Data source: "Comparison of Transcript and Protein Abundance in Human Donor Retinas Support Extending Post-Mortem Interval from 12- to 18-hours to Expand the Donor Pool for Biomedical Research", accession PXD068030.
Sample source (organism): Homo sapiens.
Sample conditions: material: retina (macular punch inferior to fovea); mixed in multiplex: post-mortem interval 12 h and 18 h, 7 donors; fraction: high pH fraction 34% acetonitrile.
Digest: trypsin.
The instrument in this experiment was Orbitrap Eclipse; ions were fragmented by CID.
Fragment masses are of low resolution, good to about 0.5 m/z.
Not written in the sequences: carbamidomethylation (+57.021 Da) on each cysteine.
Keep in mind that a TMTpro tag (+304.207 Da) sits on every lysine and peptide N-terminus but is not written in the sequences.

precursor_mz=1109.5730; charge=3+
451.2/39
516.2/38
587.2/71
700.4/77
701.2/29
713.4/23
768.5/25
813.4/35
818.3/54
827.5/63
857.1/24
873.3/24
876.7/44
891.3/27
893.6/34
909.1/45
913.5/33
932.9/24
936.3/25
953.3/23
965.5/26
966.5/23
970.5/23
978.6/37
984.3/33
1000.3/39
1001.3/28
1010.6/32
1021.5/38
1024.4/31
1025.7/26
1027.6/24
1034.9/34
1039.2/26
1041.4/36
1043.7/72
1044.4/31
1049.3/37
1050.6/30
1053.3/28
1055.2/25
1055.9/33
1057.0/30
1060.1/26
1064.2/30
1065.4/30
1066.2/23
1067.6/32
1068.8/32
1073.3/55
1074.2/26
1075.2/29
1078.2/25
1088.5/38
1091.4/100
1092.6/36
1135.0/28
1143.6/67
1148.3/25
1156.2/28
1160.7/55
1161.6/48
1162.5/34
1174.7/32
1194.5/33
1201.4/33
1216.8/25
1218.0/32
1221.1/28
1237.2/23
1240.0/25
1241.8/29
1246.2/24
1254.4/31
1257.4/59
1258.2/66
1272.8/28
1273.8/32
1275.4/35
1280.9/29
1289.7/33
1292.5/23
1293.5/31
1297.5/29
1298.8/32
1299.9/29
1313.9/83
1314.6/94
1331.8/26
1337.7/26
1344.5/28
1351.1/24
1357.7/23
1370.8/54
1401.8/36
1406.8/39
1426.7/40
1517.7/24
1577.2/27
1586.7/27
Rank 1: MTCATDTNNIQVVFDAVTDIIIANNLR [probable, 90%]
Theoretical neutral mass: 3325.6971 Da
Error: +0.0 ppm
Explained intensity: 20%
Species: Homo sapiens
Observed mass: 3325.697 Da
Explained peaks:
516.2 → y4
587.2 → y5
700.4 → y6
813.4 → y7
1241.8 → y11
1426.7 → b10
1043.7 → b16^2+
1143.6 → b18^2+
1201.4 → b19^2+
1257.4 → b20^2+
1314.6 → b21^2+
1370.8 → b22^2+
701.2 → y6 isotope